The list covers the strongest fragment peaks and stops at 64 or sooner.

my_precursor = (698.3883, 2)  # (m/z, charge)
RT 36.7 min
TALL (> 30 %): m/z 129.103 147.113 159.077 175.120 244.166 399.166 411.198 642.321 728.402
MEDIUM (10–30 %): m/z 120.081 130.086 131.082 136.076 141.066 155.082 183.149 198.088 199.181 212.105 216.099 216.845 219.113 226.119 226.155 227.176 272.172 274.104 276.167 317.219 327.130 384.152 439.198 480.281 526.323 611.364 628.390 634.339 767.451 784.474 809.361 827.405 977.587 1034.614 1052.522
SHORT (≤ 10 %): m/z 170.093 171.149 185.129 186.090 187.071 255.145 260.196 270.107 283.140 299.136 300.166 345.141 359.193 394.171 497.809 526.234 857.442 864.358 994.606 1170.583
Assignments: y1+ = 175.120 | y2+ = 272.172 | y5+ = 628.390 | y7+ = 784.474 | y9++ = 497.809 | y10++ = 526.323 | b3+ = 216.099 | b4+ = 345.141 | y2-NH3+ = 255.145 | y5-NH3+ = 611.364 | y7-NH3+ = 767.451 | y9-NH3+ = 977.587 | y10-NH3+ = 1034.614 | b3-H2O+ = 198.088 | b4-H2O+ = 327.130 | b5-H2O+ = 384.152
Best hit: GGTEGPLGVTVRPR (99%)
Modifications: none
Calculated mass: 1394.7630 Da
Precursor mass error: -0.7 ppm
Intensity explained: 24%
Cleavages seen: 7 of 13
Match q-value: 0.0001
Source protein: tRNA N6-adenosine threonylcarbamoyltransferase (tsaD, B4EW57)
Residues: 315-328
Protein's organism: Proteus mirabilis
Neutral mass: 1394.762 Da
Probably co-isolated: ASADPQGQPWDPK, 2+, precursor 698.83. Ions: y1+ = 147.113 | b2+ = 159.077 | y2+ = 244.166 | y3+ = 359.193 | y5+ = 642.321 | y7+ = 827.405 | y9+ = 1052.522

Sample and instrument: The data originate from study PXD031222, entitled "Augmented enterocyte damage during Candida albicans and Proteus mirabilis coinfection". The study's record names Candida albicans and Proteus mirabilis HI4320. Recorded for this sample: strain: HI4320; medium: KBM cell culture medium; treatment: none (unconditioned medium); time: 5 h. The digesting enzyme was trypsin. Measurements were performed with Q Exactive HF as the instrument.